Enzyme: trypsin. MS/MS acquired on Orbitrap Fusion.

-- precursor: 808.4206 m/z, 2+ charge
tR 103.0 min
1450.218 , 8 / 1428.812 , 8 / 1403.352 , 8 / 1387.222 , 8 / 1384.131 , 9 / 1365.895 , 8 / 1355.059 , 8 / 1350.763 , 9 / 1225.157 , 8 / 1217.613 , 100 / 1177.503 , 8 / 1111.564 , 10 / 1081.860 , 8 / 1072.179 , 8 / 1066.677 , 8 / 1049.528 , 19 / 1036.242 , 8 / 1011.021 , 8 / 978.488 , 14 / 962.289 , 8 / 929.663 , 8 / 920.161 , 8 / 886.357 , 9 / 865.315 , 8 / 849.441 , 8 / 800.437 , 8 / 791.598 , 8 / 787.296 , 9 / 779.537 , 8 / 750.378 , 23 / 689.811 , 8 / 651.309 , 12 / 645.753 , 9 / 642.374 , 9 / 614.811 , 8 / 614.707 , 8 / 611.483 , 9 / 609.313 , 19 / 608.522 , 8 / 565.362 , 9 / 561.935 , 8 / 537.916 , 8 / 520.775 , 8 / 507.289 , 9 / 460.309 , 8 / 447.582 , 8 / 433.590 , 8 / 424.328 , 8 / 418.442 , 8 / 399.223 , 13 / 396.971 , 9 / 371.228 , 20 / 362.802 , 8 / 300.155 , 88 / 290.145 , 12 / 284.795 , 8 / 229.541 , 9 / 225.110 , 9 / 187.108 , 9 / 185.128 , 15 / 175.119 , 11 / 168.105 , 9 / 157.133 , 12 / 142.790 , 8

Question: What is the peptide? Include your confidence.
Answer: ALDVPAAEVVFVDDR
How sure: very high

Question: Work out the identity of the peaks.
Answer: 157.133 a2 | 175.119 y1 | 185.128 b2 | 290.145 y2 | 300.155 b3 | 371.228 a4 | 399.223 b4 | 609.313 y11++ | 651.309 y5 | 750.378 y6 | 849.441 y7 | 978.488 y8 | 1049.528 y9 | 1217.613 y11

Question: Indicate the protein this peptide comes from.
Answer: Haloacid dehalogenase-like hydrolase (CHLRE_13g563200v5, A8HR96), residues 158 to 172.